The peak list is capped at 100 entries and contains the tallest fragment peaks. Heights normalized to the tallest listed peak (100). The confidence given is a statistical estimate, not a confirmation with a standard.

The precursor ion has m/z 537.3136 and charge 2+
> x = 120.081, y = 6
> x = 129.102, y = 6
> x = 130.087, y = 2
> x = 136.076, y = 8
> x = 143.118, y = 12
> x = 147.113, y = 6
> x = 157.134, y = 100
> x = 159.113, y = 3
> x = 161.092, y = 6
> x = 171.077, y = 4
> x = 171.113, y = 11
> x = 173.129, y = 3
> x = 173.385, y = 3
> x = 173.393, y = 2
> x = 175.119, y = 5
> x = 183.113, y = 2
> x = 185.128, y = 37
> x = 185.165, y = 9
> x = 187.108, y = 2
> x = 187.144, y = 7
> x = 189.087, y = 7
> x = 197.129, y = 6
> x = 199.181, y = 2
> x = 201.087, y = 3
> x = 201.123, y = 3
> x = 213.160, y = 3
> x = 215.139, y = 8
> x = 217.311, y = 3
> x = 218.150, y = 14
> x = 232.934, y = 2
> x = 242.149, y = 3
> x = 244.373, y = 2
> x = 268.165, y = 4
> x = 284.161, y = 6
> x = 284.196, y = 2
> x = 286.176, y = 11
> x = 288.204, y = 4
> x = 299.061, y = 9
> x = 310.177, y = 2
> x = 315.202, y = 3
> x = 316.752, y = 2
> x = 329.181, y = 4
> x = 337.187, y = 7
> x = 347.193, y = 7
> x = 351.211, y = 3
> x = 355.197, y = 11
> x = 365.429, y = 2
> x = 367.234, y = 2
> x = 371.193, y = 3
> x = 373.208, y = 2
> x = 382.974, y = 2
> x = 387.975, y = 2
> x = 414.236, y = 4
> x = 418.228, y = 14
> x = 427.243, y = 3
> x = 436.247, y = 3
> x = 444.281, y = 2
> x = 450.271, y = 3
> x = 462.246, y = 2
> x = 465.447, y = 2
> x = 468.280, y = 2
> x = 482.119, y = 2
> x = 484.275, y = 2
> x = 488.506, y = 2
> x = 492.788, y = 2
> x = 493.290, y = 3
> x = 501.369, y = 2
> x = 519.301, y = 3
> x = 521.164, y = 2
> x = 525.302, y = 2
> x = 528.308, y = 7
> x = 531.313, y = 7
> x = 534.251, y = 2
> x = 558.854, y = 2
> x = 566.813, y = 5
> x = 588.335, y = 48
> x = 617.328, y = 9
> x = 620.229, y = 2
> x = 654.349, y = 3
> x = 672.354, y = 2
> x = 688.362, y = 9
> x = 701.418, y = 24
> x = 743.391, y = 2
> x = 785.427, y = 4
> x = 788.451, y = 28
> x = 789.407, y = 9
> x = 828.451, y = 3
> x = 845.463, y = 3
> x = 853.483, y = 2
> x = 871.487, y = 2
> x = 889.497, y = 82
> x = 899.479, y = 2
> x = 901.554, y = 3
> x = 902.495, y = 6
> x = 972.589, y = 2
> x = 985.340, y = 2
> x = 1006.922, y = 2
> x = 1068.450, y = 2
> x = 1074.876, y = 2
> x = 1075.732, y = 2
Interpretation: AITSLGLAEAK (0.99)
Mods: none
Elemental formula: C47H84N12O16
Error: -0.2 ppm
Intensity explained: 71%
Neutral mass: 1072.613 Da
Fragment matches: y1-H2O+ = 129.102, y1-NH3+ = 130.087, internal LG-CO = 143.118, y1+ = 147.113, a2+ = 157.134, internal TS-CO = 161.092, internal TS-H2O = 171.077, internal LG = 171.113, b2+ = 185.128, internal IT-CO = 187.144, internal TS = 189.087, internal IT-H2O = 197.129, internal AE = 201.087, y2-NH3+ = 201.123, internal IT = 215.139, y2+ = 218.150, internal GLA = 242.149, b3-H2O+ = 268.165, internal LGL = 284.196, b3+ = 286.176, y3-H2O+ = 329.181, y3+ = 347.193, y7++ = 351.211, b4-H2O+ = 355.197, internal GLAE = 371.193, b4+ = 373.208, y4+ = 418.228, y9-H2O++ = 436.247, b5-H2O+ = 468.280, y10-H2O++ = 492.788, b6-H2O+ = 525.302, parent-H2O++ = 528.308, y5+ = 531.313, y6+ = 588.335, y7+ = 701.418, y8+ = 788.451, y9-H2O+ = 871.487, y9+ = 889.497

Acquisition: Label-free metaproteomics of stool microbes from healthy volunteers and ulcerative colitis patients, run in parallel with 16S rRNA sequencing, to find proteins differing between the groups. A subset of samples was also enriched with a biotinylated fluorophosphonate probe to profile active serine hydrolases. The sample: organism: human gut microbiota; material: fecal microbes (stool). Peptides were generated by digestion with trypsin. The mass spectrometer used was Orbitrap Fusion, with HCD as the fragmentation method.